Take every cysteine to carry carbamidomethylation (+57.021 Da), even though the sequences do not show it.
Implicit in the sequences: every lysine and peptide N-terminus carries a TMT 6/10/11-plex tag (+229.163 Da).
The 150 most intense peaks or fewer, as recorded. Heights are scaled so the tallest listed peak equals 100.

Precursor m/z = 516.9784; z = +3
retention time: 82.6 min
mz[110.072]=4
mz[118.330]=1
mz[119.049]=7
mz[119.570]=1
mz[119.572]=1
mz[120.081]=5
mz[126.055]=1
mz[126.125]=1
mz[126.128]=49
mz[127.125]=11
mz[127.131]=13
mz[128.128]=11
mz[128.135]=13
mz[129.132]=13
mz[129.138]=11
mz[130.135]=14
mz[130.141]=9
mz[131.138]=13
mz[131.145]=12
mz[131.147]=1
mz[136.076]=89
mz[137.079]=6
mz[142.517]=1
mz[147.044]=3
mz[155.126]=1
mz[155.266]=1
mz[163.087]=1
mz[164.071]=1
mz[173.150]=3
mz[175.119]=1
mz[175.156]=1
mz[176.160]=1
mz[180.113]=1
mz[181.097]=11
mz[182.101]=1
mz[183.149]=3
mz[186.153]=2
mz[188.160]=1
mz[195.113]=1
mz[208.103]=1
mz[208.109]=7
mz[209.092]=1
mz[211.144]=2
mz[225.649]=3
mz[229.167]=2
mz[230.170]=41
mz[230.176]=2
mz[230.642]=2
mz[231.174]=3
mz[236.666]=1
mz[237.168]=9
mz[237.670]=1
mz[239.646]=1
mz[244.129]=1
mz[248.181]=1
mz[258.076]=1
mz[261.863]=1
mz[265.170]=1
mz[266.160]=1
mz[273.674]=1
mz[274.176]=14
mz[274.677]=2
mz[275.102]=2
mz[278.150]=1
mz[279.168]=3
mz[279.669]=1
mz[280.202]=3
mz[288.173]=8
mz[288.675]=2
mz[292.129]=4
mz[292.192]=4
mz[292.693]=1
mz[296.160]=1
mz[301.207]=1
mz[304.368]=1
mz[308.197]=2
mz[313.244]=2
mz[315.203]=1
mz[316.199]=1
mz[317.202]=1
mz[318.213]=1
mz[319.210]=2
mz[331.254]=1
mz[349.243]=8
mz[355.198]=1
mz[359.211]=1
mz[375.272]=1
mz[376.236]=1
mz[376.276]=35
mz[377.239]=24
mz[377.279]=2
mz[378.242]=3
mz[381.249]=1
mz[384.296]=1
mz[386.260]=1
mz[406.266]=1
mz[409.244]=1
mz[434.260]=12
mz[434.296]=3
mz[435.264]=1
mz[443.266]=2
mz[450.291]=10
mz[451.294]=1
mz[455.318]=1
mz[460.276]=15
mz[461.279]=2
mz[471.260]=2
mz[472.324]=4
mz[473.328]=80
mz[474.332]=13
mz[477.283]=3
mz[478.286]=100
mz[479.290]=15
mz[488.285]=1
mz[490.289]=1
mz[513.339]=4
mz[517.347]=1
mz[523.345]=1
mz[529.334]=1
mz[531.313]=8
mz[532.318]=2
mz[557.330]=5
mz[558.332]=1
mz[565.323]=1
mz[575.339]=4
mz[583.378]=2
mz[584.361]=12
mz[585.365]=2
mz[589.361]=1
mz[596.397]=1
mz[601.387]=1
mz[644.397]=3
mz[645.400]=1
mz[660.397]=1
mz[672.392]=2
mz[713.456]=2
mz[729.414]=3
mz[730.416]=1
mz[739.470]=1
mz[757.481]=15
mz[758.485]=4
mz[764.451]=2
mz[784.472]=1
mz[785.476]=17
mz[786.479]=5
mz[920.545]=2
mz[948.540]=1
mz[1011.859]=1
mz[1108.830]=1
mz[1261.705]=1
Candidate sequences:
  FTPPIYQPK (firm, 99%)
Error: +1.0 ppm
Matched intensity: 80%
Bonds covered: 8 of 8
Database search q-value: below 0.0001
Source protein: Large ribosomal subunit protein mL45 (MRPL45, Q9BRJ2)
Protein positions: 41-49
Organism: Homo sapiens
Order not fixed by the main ion series: none
Annotation:
ion	m/z
imm. F	120.08
tag reporter	126.13
tag reporter	126.13
tag reporter	127.13
tag reporter	127.13
tag reporter	128.13
tag reporter	128.14
tag reporter	129.13
tag reporter	129.14
tag reporter	130.14
tag reporter	130.14
tag reporter	131.14
tag reporter	131.15
tag reporter	131.15
imm. Y	136.08
imm. Y M+1	137.08
PI-CO internal	183.15
PP internal	195.11
PI internal	211.14
intact tag	230.17
intact tag M+1	231.17
y2++	237.17
y2++ M+1	237.67
TPP-H2O internal	278.15
YQ internal	292.13
TPP internal	296.16
PPI internal	308.20
a1	349.24
y1	376.28
b1	377.24
y1 M+1	377.28
b1 M+1	378.24
TPPI internal	409.24
a2	450.29
a2 M+1	451.29
y2-H2O	455.32
b2-H2O	460.28
b2-H2O M+1	461.28
PPIY internal	471.26
y2	473.33
y2 M+1	474.33
b2	478.29
b2 M+1	479.29
b3-H2O	557.33
b3-H2O M+1	558.33
b3	575.34
y3-H2O	583.38
y3-NH3	584.36
y3-NH3 M+1	585.37
y3	601.39
a4	644.40
a4 M+1	645.40
b4	672.39
a5	757.48
a5 M+1	758.49
y4	764.45
b5	785.48
b5 M+1	786.48
a6	920.55
b6	948.54

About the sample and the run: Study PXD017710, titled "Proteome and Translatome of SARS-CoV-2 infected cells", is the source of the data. organism=Homo sapiens. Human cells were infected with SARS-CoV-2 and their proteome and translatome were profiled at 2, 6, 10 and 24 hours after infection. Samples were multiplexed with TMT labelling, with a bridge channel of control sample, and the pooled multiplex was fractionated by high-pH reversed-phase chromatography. Sample details: run type: fraction series; material: cells; fraction: 7. The digestion used trypsin. Instrument: Q Exactive HF; fragmentation: HCD.